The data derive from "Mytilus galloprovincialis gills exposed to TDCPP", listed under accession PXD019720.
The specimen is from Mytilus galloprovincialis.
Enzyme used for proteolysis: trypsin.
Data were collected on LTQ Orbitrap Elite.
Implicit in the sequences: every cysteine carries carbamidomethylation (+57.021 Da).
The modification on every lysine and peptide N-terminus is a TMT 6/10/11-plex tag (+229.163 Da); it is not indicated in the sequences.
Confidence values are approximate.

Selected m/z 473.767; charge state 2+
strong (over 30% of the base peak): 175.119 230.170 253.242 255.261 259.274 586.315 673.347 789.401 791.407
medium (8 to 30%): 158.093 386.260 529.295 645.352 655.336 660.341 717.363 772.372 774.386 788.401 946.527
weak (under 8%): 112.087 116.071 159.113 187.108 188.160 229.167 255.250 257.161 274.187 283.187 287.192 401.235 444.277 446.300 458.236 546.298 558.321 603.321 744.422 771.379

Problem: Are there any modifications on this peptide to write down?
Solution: The answer is no.

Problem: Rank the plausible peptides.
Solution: GGGAGGSVR
Chance of being right: 99%

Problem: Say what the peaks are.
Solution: imm R-NH3 (112.087); y1-NH3 (158.093); y1 (175.119); tag ion (230.170); y2-NH3 (257.161); y2 (274.187); b1 (287.192); b3 (401.235); y5-NH3 (458.236); b5 (529.295); y6 (546.298); a6 (558.321); b6 (586.315); y7 (603.321); a7 (645.352); b7-H2O (655.336); y8 (660.341); b7 (673.347); p (946.527)

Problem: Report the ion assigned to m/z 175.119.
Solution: m/z 175.119: y1, the last residue (R), charge 1+.

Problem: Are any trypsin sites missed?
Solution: No missed cleavages.

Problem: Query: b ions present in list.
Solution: b1, b3, b5, b6 and b7.